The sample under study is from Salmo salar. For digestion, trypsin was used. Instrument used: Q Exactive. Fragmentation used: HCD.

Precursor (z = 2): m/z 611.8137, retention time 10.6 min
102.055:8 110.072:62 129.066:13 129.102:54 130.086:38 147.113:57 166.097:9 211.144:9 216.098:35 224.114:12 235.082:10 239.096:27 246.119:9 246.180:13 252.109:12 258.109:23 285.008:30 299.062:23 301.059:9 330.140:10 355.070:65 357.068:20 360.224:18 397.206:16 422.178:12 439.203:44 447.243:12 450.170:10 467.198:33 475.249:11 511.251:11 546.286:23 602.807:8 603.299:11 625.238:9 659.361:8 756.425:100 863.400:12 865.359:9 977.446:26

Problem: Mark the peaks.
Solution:
y(1) +K 147.11
y(2) +V 246.18
y(3) +N 360.22
y(4) +D 475.25
y(5) +A 546.29
y(6) +L 659.36
y(7) +P 756.43
y(8) 2+ +H 447.24
b(2) +TN 216.10
b(3) +N 330.14
b(4) +H 467.20
b(8) 863.40
b(9) +N 977.45
y(1)-H2O 129.10
y(1)-NH3 130.09
b(4)-NH3 450.17
a(4) 439.20
precursor-H2O 2+ 602.81
precursor-NH3 2+ 603.30
internal-PL 211.14
internal-NH-CO 224.11
internal-NH 252.11
internal-PLAD 397.21
internal-PLADN 511.25
imm. H 110.07

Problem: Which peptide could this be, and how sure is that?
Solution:
  TNNHPLADNVK [99%]